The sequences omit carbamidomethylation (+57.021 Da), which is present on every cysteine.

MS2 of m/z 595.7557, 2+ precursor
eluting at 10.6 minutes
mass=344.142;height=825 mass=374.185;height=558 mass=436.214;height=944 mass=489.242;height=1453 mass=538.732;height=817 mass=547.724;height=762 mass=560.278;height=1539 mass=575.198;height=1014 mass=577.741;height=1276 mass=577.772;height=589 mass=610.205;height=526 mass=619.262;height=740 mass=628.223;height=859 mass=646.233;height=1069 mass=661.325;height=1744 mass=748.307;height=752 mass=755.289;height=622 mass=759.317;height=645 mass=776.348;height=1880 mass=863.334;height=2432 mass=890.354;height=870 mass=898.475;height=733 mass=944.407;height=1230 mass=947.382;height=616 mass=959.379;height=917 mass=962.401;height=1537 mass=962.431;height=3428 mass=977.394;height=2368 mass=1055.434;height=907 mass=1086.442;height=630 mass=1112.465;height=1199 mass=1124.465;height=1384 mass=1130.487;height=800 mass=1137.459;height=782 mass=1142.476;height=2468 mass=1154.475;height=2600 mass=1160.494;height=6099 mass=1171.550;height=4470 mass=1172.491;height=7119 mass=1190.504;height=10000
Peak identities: 619.26 -> y5, 748.31 -> y6, 863.33 -> y7, 962.40 -> y8, 944.41 -> y8-H2O
Proposed sequence: DLVDEEADER (confidence 0.90)
Mods: none
Elemental formula: C47H75N13O23
Error: -10.9 ppm
Intensity explained: 9%
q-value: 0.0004

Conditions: Sample from Saccharomyces cerevisiae. Conditions of this sample: strain: BY4741; material: isolated vacuoles; genotype: vps35 deletion; time: stationary phase. The proteins were cleaved with trypsin. The mass spectrometer used for acquisition was timsTOF Pro.